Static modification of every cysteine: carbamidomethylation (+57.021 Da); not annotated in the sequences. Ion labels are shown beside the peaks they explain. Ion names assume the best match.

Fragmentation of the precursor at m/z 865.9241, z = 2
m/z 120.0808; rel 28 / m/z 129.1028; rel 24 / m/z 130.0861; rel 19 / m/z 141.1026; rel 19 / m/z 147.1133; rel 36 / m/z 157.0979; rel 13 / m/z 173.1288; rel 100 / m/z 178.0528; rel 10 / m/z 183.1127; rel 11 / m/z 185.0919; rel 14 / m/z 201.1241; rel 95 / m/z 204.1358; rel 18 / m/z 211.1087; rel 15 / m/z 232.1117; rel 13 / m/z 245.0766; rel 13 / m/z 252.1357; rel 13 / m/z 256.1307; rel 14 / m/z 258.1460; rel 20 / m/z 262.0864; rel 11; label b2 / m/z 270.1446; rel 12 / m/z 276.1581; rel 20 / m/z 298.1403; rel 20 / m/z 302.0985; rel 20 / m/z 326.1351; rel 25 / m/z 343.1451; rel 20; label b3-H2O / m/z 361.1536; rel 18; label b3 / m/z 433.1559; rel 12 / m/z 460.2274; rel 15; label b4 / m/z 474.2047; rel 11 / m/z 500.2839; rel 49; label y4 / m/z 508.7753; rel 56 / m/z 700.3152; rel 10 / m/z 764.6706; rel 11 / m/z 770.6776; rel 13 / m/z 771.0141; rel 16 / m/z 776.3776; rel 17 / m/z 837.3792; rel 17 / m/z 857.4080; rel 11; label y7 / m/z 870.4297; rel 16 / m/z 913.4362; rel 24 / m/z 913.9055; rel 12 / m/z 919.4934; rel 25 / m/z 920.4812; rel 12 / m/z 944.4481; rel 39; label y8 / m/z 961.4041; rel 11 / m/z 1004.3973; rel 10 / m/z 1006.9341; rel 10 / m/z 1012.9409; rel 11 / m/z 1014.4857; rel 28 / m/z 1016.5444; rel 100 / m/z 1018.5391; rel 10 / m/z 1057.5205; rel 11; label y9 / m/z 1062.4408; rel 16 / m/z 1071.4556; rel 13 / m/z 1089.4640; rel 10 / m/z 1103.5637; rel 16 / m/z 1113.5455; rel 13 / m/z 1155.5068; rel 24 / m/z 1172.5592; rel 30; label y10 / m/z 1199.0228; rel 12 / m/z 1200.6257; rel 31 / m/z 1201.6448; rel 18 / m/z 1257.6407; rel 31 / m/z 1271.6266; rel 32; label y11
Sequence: TCVVVDISQNDPEVR
How sure: 99%
Modified residues: only the fixed ones
Mass error: +1.8 ppm
Bond coverage: 8 of 14
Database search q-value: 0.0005
Peptide ends: one end was not made by the enzyme
Residues the ladder does not order: T1-C2, Q9-D11, P12-R15

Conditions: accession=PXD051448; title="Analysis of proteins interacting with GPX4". Sampled organism(s): Homo sapiens. Conditions of this sample: strain: A375; material: cell lysate; genotype: empty vector; extract: anti-Flag immunoprecipitation. The sample was digested using trypsin. For these measurements the instrument was LTQ Orbitrap and fragmentation was done by HCD.